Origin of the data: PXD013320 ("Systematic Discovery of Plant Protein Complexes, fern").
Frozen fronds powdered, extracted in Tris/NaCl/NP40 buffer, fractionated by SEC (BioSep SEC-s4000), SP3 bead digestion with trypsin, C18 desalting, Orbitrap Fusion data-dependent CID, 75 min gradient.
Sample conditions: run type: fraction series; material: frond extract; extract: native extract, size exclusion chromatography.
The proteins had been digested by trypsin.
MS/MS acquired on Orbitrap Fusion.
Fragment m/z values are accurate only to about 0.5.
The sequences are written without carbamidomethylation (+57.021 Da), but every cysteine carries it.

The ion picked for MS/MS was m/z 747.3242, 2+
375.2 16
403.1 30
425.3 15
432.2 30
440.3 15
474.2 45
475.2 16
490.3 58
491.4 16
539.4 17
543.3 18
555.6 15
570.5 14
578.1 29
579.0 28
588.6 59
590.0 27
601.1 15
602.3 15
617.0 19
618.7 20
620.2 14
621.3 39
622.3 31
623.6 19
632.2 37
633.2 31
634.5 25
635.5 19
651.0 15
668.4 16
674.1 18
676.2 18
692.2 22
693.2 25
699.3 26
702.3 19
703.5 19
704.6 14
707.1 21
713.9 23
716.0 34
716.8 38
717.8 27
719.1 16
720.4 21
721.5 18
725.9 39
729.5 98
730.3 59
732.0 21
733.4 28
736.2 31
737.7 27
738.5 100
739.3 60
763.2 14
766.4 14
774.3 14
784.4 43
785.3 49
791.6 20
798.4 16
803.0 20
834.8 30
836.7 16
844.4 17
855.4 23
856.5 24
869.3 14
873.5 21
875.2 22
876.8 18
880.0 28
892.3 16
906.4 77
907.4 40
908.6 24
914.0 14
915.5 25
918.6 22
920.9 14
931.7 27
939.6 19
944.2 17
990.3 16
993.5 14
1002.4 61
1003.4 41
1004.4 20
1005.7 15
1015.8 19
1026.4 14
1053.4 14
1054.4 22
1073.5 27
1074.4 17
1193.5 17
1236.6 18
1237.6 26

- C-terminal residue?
  R, arginine.

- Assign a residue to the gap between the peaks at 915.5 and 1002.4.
  The spacing of 86.9 matches serine (S), whose residue mass is 87.0.

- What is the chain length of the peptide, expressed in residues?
  Residue count: 12.

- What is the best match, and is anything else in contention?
    EQYASMYMDSIR - 0.99

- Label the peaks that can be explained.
    375.2 y3
  403.1 b3-H2O
  474.2 b4-H2O
  490.3 y4
  491.4 y4 13C
  621.3 y5
  692.2 b6-H2O
  738.5 parent-H2O²⁺
  784.4 y6
  855.4 b7-H2O
  873.5 b7
  915.5 y7
  1002.4 y8
  1003.4 y8 13C
  1073.5 y9
  1074.4 y9 13C
  1236.6 y10

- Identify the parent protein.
  Acetyl-coenzyme A synthetase (KP509_21G080800, A0A8T2SF77), residues 184 to 195.

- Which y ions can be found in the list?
  y3, y4, y5, y6, y7, y8, y9 and y10.

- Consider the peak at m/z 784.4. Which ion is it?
  Identity of m/z 784.4: y6 - the last 6 residues (YMDSIR), charge 1+.